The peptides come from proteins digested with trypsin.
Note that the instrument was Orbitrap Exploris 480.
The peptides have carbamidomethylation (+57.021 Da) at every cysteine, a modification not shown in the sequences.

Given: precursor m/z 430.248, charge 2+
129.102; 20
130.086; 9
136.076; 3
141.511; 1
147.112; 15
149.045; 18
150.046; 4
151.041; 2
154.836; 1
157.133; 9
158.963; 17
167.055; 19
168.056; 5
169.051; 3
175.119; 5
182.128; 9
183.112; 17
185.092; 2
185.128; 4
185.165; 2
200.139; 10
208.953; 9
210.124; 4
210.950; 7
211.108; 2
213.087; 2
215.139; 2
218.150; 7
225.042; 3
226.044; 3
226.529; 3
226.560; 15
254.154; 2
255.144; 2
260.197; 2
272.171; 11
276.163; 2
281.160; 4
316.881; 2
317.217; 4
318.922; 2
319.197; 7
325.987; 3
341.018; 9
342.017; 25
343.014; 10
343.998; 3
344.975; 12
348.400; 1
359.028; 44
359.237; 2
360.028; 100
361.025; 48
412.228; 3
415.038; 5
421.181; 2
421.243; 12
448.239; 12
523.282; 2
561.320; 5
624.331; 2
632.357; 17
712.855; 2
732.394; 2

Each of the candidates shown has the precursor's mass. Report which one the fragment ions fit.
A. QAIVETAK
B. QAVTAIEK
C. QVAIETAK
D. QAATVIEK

It's C: QVAIETAK.

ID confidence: 99%
Peak labels: 147.112 = y1; 218.150 = y2; 319.197 = y3; 448.239 = y4; 561.320 = y5; 281.160 = y5^2; 632.357 = y6; 129.102 = y1-H2O; 130.086 = y1-NH3; 210.124 = b2-H2O; 211.108 = b2-NH3; 523.282 = b5-H2O; 624.331 = b6-H2O; 200.139 = a2; 421.243 = parent-H2O^2